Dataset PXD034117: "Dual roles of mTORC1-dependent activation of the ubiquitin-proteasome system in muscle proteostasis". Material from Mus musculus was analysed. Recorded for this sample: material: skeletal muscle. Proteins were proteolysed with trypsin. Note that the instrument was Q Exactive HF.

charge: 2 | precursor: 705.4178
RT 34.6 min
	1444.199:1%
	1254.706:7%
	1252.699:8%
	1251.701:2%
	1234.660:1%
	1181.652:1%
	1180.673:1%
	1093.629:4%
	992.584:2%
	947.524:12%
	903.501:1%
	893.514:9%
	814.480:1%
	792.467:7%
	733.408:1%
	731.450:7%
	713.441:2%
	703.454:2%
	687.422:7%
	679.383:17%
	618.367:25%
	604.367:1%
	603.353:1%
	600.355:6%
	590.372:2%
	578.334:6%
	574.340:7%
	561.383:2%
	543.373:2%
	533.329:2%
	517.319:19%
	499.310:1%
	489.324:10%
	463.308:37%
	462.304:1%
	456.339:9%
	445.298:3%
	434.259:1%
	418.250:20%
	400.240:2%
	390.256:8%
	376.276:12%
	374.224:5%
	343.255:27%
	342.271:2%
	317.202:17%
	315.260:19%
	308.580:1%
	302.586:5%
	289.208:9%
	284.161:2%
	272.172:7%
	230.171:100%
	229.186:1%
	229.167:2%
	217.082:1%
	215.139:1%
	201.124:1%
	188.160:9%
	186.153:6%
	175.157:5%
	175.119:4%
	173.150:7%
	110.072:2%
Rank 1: (+229.16)-STVTITDSK(+229.16) (prob. 99%)
Mods: a TMT 6/10/11-plex tag on the N-terminus and a TMT 6/10/11-plex tag on K9
Monoisotopic mass: 1408.8179 Da
Share of listed intensity explained: 68%
Backbone bonds with an ion: 8 of 8
Organism: Mus musculus
Neutral mass: 1408.821 Da
Assigned peaks: 201.124 int. TV, 215.139 int. TI, 217.082 int. TD, 230.171 intact tag, 289.208 a1+, 317.202 b1+, 376.276 y1+, 390.256 a2+, 400.240 b2-H2O+, 418.250 b2+, 445.298 y2-H2O+, 463.308 y2+, 489.324 a3+, 499.310 b3-H2O+, 517.319 b3+, 578.334 y3+, 590.372 a4+, 600.355 b4-H2O+, 618.367 b4+, 679.383 y4+, 703.454 a5+, 713.441 b5-H2O+, 731.450 b5+, 792.467 y5+, 814.480 b6-H2O+, 893.514 y6+, 947.524 b7+, 992.584 y7+, 1093.629 y8+